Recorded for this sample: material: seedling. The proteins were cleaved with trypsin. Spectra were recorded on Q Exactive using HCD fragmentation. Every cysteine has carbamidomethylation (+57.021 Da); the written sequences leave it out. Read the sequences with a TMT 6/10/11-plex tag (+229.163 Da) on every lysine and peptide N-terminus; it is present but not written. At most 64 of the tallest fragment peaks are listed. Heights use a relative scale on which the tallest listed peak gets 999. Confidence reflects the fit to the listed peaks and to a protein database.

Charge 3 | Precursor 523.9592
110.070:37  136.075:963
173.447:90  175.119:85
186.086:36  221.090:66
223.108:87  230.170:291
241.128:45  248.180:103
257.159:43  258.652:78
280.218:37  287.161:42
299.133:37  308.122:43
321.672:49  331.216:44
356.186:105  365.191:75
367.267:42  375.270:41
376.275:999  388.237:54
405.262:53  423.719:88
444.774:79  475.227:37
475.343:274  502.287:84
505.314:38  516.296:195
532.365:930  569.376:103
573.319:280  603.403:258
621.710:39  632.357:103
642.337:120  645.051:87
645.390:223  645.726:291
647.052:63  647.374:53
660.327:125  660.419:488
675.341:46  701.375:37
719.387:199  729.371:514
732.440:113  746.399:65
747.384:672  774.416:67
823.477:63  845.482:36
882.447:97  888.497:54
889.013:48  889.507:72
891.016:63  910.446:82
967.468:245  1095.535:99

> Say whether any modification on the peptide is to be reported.
No, nothing to report.

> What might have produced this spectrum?
1. TGQGSSYGAGVK	0.99

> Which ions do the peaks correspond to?
m/z 136.08: immonium Y
m/z 186.09: GQ internal
m/z 221.09: YG internal
m/z 230.17: whole tag
m/z 308.12: SYG internal
m/z 331.22: b(1)
m/z 376.28: y(1)
m/z 388.24: b(2)
m/z 475.34: y(2)
m/z 516.30: b(3)
m/z 532.37: y(3)
m/z 573.32: b(4)
m/z 603.40: y(4)
m/z 642.34: b(5)-H2O
m/z 660.42: y(5)
m/z 719.39: a(6)
m/z 729.37: b(6)-H2O
m/z 747.38: b(6)
m/z 823.48: y(6)
m/z 882.45: a(7)
m/z 910.45: b(7)
m/z 967.47: b(8)
m/z 1095.54: b(10)

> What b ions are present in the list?
b1, b2, b3, b4, b6, b7, b8 and b10.

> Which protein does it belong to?
Protein TOC75-3, chloroplastic (TOC75-3, Q9STE8), residues 780 to 791; it is shared, with other genes numbering 4.

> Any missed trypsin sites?
Zero missed sites.